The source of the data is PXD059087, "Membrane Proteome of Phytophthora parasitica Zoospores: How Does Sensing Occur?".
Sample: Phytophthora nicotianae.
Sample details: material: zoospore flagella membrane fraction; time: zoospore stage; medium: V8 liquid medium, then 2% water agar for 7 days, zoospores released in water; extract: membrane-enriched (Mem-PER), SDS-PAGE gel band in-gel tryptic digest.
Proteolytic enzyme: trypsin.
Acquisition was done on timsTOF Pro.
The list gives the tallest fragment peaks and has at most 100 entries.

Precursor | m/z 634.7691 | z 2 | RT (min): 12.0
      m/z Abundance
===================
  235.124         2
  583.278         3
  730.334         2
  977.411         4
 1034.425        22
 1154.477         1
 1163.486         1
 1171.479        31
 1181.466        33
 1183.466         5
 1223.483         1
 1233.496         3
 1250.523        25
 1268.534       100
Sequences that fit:
#1 PHGSC[+57.0215]FFC[+57.0215]TR, probability 90%
Mods: carbamidomethylation on C5 and carbamidomethylation on C8
Chemical formula: C54H77N17O15S2
Explained intensity: 68%
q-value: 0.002
Observed mass: 1267.524 Da
Fragment matches:
mz,ion
730.334,y5
977.411,y7
1034.425,y8
1171.479,y9
1268.534,precursor